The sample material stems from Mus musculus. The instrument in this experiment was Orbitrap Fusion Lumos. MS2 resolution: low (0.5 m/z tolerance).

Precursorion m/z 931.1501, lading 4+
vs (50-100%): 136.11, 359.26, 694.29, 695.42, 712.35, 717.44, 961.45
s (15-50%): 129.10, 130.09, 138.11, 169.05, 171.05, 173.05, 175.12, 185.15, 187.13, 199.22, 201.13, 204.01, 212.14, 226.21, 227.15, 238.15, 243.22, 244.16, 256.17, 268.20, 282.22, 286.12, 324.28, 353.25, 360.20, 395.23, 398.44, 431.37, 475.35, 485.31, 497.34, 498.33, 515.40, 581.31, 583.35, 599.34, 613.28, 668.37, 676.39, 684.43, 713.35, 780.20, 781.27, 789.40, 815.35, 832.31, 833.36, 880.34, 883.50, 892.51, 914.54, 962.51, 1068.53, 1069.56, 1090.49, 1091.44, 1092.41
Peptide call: GEHSSTLPASTPSYTSGTSPTSLSSLEEDSDSS[Phospho]PSR
ID confidence: more likely than not
Runners-up: GEHSSTLPASTPSYTSGTSPTSLSSLEEDSDS[Phospho]SPSR (less likely)
Protein's organism: Mus musculus
Neutral mass: 3720.571 Da
Identified fragments (first sequence): 136.11 is imm(Y); 175.12 is y1+; 187.13 is b2+; 324.28 is b3+; 359.26 is y3+; 360.20 is y3+ iso1; 515.40 is y5-H3PO4+; 581.31 is b6-H2O+; 583.35 is b12++; 599.34 is b6+; 613.28 is y5+; 684.43 is a7+; 712.35 is b7+; 713.35 is b7+ iso1; 717.44 is y7-H3PO4+; 789.40 is y15-H3PO4++; 815.35 is y7+; 880.34 is b9+; 961.45 is y9-H3PO4+; 962.51 is y9-H3PO4+ iso1; 1068.53 is b11+; 1090.49 is y10-H3PO4+